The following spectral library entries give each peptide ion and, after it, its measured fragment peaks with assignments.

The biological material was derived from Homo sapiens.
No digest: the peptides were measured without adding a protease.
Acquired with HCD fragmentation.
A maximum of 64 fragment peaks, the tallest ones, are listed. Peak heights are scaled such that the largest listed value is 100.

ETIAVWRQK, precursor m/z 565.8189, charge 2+
101.071 : 11.7 [Imm-Q]
102.055 : 16.5 [a1]
110.071 : 9.6
115.635 : 4.2
129.102 : 19.7 [y1-H2O]
136.076 : 6.5
140.071 : 11.8
143.118 : 9.2
157.135 : 4.6 [internal IA-CO]
158.081 : 13.7
175.118 : 9.0
184.074 : 12.8
185.093 : 19.2
185.129 : 4.4 [internal IA]
187.145 : 18.1
190.947 : 9.1
195.076 : 6.8
201.124 : 13.9
203.102 : 22.2 [a2]
213.087 : 31.1 [b2-H2O]
229.117 : 7.0
231.098 : 31.1 [b2]
245.103 : 18.2
258.145 : 6.8 [y2-NH3]
262.130 : 34.2
267.619 : 6.7
275.175 : 7.1 [y2]
286.176 : 4.1 [internal TIA]
298.176 : 8.8
308.161 : 11.8
326.171 : 27.2 [b3-H2O]
344.182 : 11.7 [b3]
358.714 : 6.8 [y5²⁺]
375.218 : 9.8
381.781 : 4.4
394.238 : 4.4
415.215 : 4.5 [b4]
431.273 : 12.7 [y3]
489.257 : 9.4
505.280 : 8.0
530.313 : 20.6
544.323 : 4.3
548.320 : 24.8
556.035 : 5.0
584.357 : 8.6
588.324 : 6.5
600.329 : 10.3 [y4-NH3]
615.361 : 13.7
617.352 : 48.6 [y4]
659.370 : 14.4
699.031 : 5.8
699.388 : 6.7 [y5-NH3]
700.406 : 6.2
701.403 : 9.2
716.419 : 42.3 [y5]
733.644 : 4.9
743.419 : 8.9
770.440 : 13.3 [y6-NH3]
771.432 : 6.3
772.452 : 7.3
787.459 : 100.0 [y6]
853.250 : 4.7
872.464 : 4.5
900.544 : 33.4 [y7]
Reliability: very high, 99%